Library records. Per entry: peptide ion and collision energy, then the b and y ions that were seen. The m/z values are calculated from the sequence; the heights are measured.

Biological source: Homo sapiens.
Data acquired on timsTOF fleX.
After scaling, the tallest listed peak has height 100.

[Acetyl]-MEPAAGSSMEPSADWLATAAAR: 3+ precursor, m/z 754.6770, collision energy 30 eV
303.1009   24 (b2)
471.1908   26 (b4)
489.2780   25 (y5)
542.2279   40 (b5)
560.3151   100 (y6)
599.2494   24 (b6)
615.3173   58 (y12 2+)
673.3992   20 (y7)
686.2814   25 (b7)
859.4785   9 (y8)
931.9387   45 (y19 2+)
974.5054   10 (y9)
1033.3965   34 (b10)
1229.6273   31 (y12)

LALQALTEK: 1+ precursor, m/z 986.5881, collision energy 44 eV
490.2871   49 (y4)
497.3082   36 (b5)
561.3243   15 (y5)
610.3923   100 (b6)
689.3828   71 (y6)
802.4669   28 (y7)
840.4825   21 (b8)

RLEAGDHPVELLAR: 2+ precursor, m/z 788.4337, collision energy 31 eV
642.3206   100 (b6)
779.3795   73 (b7)
797.4880   66 (y7)
934.5469   83 (y8)
1049.5739   49 (y9)
1177.6324   74 (y11)

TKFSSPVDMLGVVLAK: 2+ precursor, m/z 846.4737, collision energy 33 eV
230.1499   76 (b2)
331.2340   46 (y3)
377.2183   45 (b3)
464.2504   100 (b4)
551.2824   46 (b5)
830.5168   24 (y8)
862.4305   29 (b8)
945.5438   10 (y9)
1106.5551   61 (b10)
1141.6649   36 (y11)
1228.6970   37 (y12)
1262.6449   12 (b12)
1462.7974   45 (y14)

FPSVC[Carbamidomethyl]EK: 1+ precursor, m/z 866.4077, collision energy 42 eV
436.1860   39 (y3)
535.2545   55 (y4)
591.2595   100 (b5)
622.2865   47 (y5)
719.3392   76 (y6)
720.3021   35 (b6)

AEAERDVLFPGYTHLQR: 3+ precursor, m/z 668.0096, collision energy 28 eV
486.2565   100 (y8 2+)
553.3205   45 (y4)
593.2986   41 (b11 2+)
654.3682   27 (y5)
672.2947   40 (b6)
874.4530   23 (y7)
884.4472   33 (b8)
971.5057   36 (y8)
1031.5156   20 (b9)

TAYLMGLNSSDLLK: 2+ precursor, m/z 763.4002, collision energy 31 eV
336.1554   99 (b3)
373.2809   35 (y3)
449.2395   91 (b4)
488.3079   31 (y4)
575.3399   15 (y5)
580.2800   66 (b5)
637.3014   28 (b6)
662.3719   29 (y6)
750.3855   53 (b7)
776.4149   100 (y7)
864.4284   24 (b8)
889.4989   23 (y8)
946.5204   76 (y9)
951.4604   45 (b9)
1077.5609   61 (y10)
1153.5194   40 (b11)
1190.6449   33 (y11)
1353.7083   25 (y12)
1379.6875   10 (b13)
1424.7454   22 (y13)